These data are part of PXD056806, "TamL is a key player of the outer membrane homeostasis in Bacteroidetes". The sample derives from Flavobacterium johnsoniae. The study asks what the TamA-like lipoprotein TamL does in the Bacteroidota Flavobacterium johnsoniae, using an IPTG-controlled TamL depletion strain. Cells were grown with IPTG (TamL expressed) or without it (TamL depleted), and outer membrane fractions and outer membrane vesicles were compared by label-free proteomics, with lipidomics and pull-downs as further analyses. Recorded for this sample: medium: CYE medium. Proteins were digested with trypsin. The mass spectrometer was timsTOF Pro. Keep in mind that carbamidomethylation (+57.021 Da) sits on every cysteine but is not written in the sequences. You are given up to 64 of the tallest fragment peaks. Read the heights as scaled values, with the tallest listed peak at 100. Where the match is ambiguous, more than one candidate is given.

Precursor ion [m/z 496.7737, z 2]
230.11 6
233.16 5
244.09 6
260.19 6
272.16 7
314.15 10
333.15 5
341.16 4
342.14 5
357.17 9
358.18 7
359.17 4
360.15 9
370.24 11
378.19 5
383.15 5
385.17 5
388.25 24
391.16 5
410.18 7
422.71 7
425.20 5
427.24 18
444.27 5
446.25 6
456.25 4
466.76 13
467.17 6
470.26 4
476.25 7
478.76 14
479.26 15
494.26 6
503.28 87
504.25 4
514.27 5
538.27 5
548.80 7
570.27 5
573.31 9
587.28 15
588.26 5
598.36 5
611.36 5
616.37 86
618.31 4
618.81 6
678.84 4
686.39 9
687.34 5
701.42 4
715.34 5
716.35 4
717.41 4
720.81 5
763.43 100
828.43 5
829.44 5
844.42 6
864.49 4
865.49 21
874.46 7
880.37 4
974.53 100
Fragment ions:
230.11: b2
260.19: y2
357.17: int(IDQ)
359.17: b3-H2O
360.15: b3-NH3
388.25: y3
470.26: int(IDQL)
503.28: y4
504.25: int(FIDQ)
587.28: b5-H2O
588.26: b5-NH3
598.36: y5-H2O
616.37: y5
715.34: b6-H2O
763.43: y6
828.43: b7-H2O
864.49: y7
ID: QTFIDQLK, 99%
Molecular formula: C45H73N11O14; Calculated mass: 991.5338 Da; Error: -1.0 ppm; Intensity explained: 48%; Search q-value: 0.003; Protein match: DUF3570 domain-containing protein (BKM63_16685, A0A1J7BP85); Position in protein: 173-180; Neutral mass: 991.533 Da; Cleavage: one end was not made by the enzyme; Order taken from the database: L7-K8